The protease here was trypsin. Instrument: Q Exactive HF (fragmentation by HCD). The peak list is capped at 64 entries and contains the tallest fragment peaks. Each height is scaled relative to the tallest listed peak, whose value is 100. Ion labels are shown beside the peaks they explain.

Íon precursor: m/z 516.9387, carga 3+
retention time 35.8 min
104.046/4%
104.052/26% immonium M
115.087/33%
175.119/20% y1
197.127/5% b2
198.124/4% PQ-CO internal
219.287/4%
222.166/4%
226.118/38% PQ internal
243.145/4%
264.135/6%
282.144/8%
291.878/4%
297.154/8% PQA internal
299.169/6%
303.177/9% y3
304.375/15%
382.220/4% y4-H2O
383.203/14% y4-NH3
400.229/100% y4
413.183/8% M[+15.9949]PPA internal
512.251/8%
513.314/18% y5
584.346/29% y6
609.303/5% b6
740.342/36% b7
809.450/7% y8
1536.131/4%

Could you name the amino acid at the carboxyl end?
It is arginine (R).

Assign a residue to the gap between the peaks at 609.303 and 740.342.
The match is methionine (M): gap 131.039, residue mass 131.040.

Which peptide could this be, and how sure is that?
VPM[+15.9949]PPAMPQALPAGR
Confidence: highly likely, 85%
Also possible: VPMPPAM[+15.9949]PQALPAGR (less likely, 10%)
The fragments leave the site open.

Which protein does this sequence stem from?
CSD domain-containing protein (PCOR1329_LOCUS25688, A0ABN9S1I9, Prorocentrum cordatum), residues 85 to 99.

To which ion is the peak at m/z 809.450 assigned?
Peak m/z 809.450 -> y8: the last 8 residues (PQALPAGR), charge 1+.